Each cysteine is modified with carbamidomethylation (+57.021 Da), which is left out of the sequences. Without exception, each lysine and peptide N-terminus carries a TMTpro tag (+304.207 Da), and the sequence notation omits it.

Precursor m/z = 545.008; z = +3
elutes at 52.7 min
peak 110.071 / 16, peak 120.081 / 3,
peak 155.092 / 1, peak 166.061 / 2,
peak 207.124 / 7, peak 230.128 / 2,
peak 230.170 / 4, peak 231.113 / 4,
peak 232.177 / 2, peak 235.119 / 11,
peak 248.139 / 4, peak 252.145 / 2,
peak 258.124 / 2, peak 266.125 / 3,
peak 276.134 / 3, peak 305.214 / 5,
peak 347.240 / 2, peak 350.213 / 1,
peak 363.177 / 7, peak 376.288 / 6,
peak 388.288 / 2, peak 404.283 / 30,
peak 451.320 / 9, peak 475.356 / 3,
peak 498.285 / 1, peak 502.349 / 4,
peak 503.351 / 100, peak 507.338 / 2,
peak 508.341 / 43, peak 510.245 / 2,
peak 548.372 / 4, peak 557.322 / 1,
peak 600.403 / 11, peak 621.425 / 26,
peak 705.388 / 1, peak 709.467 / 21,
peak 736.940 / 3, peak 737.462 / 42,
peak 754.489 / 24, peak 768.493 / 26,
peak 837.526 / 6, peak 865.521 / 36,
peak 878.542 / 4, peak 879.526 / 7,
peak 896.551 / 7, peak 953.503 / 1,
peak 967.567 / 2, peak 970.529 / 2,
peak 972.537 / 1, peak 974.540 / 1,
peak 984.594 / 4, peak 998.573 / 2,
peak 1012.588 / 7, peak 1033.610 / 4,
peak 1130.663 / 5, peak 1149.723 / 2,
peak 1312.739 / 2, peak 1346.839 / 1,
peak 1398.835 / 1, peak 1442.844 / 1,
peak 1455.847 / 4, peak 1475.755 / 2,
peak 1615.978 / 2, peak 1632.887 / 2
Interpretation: VVPHQFIGK
Confidence: almost certain, 99%
Competing matches: none close
Modifications: only the fixed ones | Molecular formula: C65[13C]14H127N15[15N]4O17 | Calculated monoisotopic mass: 1632.0008 Da | Intensity explained: 83% | Bond coverage: 8 of 8 | Source protein: Glycerol-3-phosphate dehydrogenase [NAD(+)], cytoplasmic (Gpd1, O35077) | Organism: Rattus norvegicus | Cleavage: one end was not made by the enzyme | Stretches of unproven order: none
Peak assignments:
| m/z | ion |
|---|---|
| 451.32 | y1 |
| 508.34 | y2 |
| 621.43 | y3 |
| 768.49 | y4 |
| 896.55 | y5 |
| 1033.61 | y6 |
| 1130.66 | y7 |
| 404.28 | b1 |
| 503.35 | b2 |
| 600.40 | b3 |
| 737.46 | b4 |
| 865.52 | b5 |
| 1012.59 | b6 |
| 879.53 | y5-NH3 |
| 557.32 | y7-NH3 2+ |
| 498.29 | b6-NH3 2+ |
| 376.29 | a1 |
| 475.36 | a2 |
| 709.47 | a4 |
| 837.53 | a5 |
| 984.59 | a6 |
| 207.12 | internal PH-CO |
| 235.12 | internal PH |
| 248.14 | internal QF-CO |
| 266.13 | internal HQ |
| 276.13 | internal QF |
| 363.18 | internal PHQ |
| 510.25 | internal PHQF |
| 110.07 | H immonium |
| 120.08 | F immonium |
| 305.21 | tag ion |

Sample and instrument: The sample under study is from Rattus norvegicus. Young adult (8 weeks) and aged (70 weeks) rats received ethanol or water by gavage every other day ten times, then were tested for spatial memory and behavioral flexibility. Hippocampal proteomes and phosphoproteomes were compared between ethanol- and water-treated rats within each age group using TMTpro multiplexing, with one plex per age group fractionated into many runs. Sample conditions: material: hippocampus; time: aged (70 weeks old at start); tmt mix: ethanol gavage and water gavage rats; fraction: 18. Proteins were cut into peptides with trypsin. Mass spectrometer: Q Exactive HF.